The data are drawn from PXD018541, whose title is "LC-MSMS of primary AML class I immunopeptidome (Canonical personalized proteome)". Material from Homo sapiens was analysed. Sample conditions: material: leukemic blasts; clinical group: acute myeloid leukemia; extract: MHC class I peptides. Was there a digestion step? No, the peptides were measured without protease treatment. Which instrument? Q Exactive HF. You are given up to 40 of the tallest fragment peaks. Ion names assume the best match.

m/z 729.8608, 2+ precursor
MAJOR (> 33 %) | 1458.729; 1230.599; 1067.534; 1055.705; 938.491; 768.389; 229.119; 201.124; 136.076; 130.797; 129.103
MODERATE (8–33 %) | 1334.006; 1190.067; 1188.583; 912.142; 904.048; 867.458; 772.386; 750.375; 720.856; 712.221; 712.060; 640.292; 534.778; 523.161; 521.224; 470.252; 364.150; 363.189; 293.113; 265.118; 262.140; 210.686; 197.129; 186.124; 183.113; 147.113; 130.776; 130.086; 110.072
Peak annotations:
129.103 y1-H2O
136.076 immonium Y
1230.599 y10
201.124 a2
1067.534 y9
229.119 b2
938.491 y8
768.389 y6
867.458 y7
293.113 int YE
147.113 y1
262.140 y2
640.292 y5
720.856 p-H2O 2+
364.150 int YEA
750.375 y6-H2O
363.189 y3
265.118 int YT
521.224 b4
130.086 y1-NH3
First choice: EVYEAVKNYTDK
Confidence in the match: 0.99
Molecular formula: C65H99N15O23 | Monoisotopic mass: 1457.7038 Da | Precursor mass error: +2.2 ppm | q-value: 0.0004 | Species: Homo sapiens | Neutral mass: 1457.707 Da | Stretches of unproven order: E1-V2, N8-Y9